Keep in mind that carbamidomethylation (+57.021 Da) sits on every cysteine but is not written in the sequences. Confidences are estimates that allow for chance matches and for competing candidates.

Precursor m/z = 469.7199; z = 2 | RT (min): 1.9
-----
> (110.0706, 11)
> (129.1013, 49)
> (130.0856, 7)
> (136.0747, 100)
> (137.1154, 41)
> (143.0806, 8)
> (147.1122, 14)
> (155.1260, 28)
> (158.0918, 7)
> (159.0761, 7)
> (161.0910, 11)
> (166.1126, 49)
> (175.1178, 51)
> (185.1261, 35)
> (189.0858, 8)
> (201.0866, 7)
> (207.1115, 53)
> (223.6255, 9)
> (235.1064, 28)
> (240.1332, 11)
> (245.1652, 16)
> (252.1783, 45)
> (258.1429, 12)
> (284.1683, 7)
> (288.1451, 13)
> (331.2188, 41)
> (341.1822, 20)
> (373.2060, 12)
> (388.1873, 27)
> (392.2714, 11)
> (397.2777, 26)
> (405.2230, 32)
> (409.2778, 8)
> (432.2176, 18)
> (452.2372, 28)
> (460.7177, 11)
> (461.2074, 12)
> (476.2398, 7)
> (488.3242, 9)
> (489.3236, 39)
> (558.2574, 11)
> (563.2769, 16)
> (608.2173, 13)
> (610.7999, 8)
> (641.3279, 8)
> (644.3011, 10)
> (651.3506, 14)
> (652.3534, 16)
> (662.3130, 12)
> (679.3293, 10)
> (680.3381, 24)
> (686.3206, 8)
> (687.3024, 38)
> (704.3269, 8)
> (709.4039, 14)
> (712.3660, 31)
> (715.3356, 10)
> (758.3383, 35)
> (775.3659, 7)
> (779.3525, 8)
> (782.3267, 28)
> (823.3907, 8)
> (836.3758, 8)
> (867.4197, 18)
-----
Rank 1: YAEEDRR (99%)
Share of listed intensity explained: 36%; Organism: Homo sapiens; Observed mass: 937.425 Da; Residues whose order the peaks leave open: E4-D5
Ions assigned: 136.0747 -> Imm-Y | 158.0918 -> y1-NH3 | 175.1178 -> y1 | 207.1115 -> a2 | 235.1064 -> b2 | 288.1451 -> y4++ | 331.2188 -> y2 | 388.1873 -> y6++ | 460.7177 -> precursor-H2O++ | 461.2074 -> precursor-NH3++ | 558.2574 -> y4-NH3 | 608.2173 -> b5 | 686.3206 -> y5-H2O | 687.3024 -> y5-NH3 | 704.3269 -> y5 | 758.3383 -> y6-NH3 | 775.3659 -> y6

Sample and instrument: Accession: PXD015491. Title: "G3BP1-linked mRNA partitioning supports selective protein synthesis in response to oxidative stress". Sample: Homo sapiens. Experimental condition: strain: PC-3; material: cells; extract: streptavidin pull-down of APEX-biotinylated proteins; silac mix: light empty-vector APEX control and heavy APEX-G3BP1. Proteolysis: trypsin. Mass spectrometer: Orbitrap Fusion Lumos. Fragmentation method: HCD.